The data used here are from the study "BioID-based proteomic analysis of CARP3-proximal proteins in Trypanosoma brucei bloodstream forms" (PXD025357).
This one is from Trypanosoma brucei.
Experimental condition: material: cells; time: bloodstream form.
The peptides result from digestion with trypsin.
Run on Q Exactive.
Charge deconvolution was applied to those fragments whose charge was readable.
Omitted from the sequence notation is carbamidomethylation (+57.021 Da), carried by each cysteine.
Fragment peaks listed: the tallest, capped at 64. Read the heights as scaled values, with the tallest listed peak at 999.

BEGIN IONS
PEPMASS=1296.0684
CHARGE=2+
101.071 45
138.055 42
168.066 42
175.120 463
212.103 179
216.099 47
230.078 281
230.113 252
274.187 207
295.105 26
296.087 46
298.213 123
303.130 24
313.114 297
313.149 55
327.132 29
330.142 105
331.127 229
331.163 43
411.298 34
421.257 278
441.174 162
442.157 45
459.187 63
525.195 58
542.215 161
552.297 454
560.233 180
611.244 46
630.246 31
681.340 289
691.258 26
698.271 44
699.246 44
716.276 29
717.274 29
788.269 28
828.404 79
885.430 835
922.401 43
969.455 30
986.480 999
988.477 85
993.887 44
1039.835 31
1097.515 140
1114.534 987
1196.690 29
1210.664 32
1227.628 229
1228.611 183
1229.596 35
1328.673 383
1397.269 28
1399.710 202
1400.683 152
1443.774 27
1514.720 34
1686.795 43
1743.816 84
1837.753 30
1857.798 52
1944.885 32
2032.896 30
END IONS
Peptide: DNTQTSSNGGN[Deamidated]DATLQTGFEMFVR
Probability: 95%
Mods: deamidation on N11
Mass error: -0.7 ppm
Explained intensity: 84%
Backbone bonds with an ion: 20 of 23
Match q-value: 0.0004
Observed mass: 2590.122 Da
Assigned peaks:
175.120 y1
274.187 y2
421.257 y3
552.297 y4
681.340 y5
828.404 y6
885.430 y7
986.480 y8
1114.534 y9
1227.628 y10
1328.673 y11
1399.710 y12
1514.720 y13
1686.795 y15
1743.816 y16
1944.885 y18
230.078 b2
331.127 b3
459.187 b4
560.233 b5
969.455 y8-NH3
1097.515 y9-NH3
313.114 b3-H2O
441.174 b4-H2O
442.157 b4-NH3
542.215 b5-H2O
630.246 b6-NH3
717.274 b7-NH3
303.130 a3
212.103 TQ-H2O internal
216.099 NT internal
230.113 TQ internal
313.149 TQT-H2O internal
331.163 TQT internal
101.071 immonium Q